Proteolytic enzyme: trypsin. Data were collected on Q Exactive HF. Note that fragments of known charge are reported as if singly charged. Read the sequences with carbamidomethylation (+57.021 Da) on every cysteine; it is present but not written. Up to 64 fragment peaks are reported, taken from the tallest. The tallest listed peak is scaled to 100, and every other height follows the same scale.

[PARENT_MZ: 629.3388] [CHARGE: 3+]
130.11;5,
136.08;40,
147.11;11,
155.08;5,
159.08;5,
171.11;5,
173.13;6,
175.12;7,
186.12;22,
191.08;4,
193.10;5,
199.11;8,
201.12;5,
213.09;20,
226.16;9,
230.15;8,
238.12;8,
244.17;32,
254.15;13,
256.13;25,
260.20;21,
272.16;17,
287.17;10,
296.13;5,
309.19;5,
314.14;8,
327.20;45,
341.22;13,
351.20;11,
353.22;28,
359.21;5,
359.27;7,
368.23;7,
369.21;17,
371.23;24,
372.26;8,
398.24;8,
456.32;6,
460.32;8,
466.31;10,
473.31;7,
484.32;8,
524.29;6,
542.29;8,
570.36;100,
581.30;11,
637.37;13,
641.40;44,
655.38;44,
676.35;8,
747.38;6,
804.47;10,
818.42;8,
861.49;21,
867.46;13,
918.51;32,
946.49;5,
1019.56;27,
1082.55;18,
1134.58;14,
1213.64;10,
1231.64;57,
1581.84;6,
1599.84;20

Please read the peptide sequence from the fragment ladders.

The precursor has m/z 629.3388 and charge 3+, which gives a neutral mass of 1884.995 Da.

Starting from water plus a proton (19.018), the y series reads from the C-terminus:
y1 147.11: +128.09 = K
y2 244.17: +97.06 = P
y3 372.26: +128.09 = K
y4 473.31: +101.05 = T
y5 570.36: +97.05 = P
y6 641.40: +71.04 = A
y7 804.47: +163.07 = Y
y8 861.49: +57.02 = G
y9 918.51: +57.02 = G
y10 1019.56: +101.05 = T
y11 1134.58: +115.02 = D
y12 1231.64: +97.06 = P
y 1599.84: +368.20 = residues left unassigned
Last y -> MH+ (whole peptide): 286.16 = residues left unassigned

b series, reading in from the N-terminus, initial value a proton (1.007):
b2 159.08: +158.07 = tentatively A + S, or G + T, order unknown
b3 287.17: +128.09 = K
b 542.29: +255.12 = residues left unassigned
b 655.38: +113.09 = L/I
b 867.46: +212.08 = tentatively D + P, order unknown
b 1082.55: +215.09 = tentatively N + T, or Q + S, order unknown

From these steps alone: [158.07 Da]K[255.12 Da]LPDTGGYAPTKPK. Leu and Ile weigh the same, so both are written L.

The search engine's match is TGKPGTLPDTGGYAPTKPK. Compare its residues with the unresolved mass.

TG accounts for the 158.07 gap (calc. 158.069).
PGT accounts for the 255.12 gap (calc. 255.122).
Its calculated mass is 1884.995 Da, and the precursor gives 1884.995.

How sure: confident
Annotated peaks:
m/z 570.36: y5
m/z 1231.64: y12
m/z 327.20: PTK internal
m/z 655.38: b7
m/z 641.40: y6
m/z 136.08: imm. Y
m/z 244.17: y2
m/z 918.51: y9
m/z 1019.56: y10
m/z 256.13: PGT internal
m/z 186.12: GK internal
m/z 861.49: y8
m/z 213.09: PD internal
m/z 1599.84: y16
m/z 1082.55: b12
m/z 272.16: GTL internal
m/z 369.21: PGTL internal
m/z 1134.58: y11
m/z 254.15: GTL-H2O internal
m/z 867.46: b9
m/z 637.37: b7-H2O
m/z 581.30: PGTLPD internal
m/z 147.11: y1
m/z 287.17: b3
m/z 1213.64: y12-H2O
m/z 804.47: y7
m/z 226.16: y2-H2O
m/z 542.29: b6
m/z 238.12: PGT-H2O internal
m/z 372.26: y3
m/z 230.15: TK internal
m/z 314.14: PDT internal
m/z 398.24: APTK internal
m/z 199.11: PT internal
m/z 473.31: y4
m/z 524.29: b6-H2O
m/z 1581.84: y16-H2O
m/z 171.11: PT-CO internal
m/z 155.08: PG internal
m/z 159.08: b2
m/z 309.19: PTK-H2O internal
m/z 296.13: PDT-H2O internal